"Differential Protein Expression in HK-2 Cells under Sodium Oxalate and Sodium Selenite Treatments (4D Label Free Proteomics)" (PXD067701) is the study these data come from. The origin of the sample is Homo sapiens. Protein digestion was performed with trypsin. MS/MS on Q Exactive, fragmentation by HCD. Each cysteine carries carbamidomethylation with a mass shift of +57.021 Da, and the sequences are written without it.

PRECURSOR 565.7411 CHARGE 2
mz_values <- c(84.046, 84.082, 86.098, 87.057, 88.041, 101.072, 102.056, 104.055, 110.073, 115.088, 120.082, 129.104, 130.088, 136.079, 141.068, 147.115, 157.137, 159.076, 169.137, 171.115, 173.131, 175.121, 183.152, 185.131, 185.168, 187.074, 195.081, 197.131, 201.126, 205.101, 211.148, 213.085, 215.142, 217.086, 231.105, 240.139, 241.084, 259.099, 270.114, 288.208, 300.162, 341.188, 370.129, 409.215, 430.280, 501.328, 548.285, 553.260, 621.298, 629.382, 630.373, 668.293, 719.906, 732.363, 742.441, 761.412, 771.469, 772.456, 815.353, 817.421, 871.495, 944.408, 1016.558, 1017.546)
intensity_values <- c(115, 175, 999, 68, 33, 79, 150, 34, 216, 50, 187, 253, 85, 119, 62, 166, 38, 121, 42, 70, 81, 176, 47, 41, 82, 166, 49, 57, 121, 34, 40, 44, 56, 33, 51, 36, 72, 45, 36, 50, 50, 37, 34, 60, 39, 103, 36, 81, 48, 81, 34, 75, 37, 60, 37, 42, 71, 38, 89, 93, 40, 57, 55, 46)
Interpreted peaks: y(1) 175.121; y(4) 553.260; y(5) 668.293; y(6) 815.353; y(7) 944.408; b(2) 187.074; a(2) 159.076; E-H2O immonium 84.046; D immonium 88.041; E immonium 102.056; F immonium 120.082
Best hit: GEEFDCAFR
Estimated confidence: probable
Modifications: only the fixed ones | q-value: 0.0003 | Protein: RNA cytosine C(5)-methyltransferase NSUN2 (NSUN2, Q08J23) | Organism: Homo sapiens | Stretches of unproven order: G1-E2, C6-F8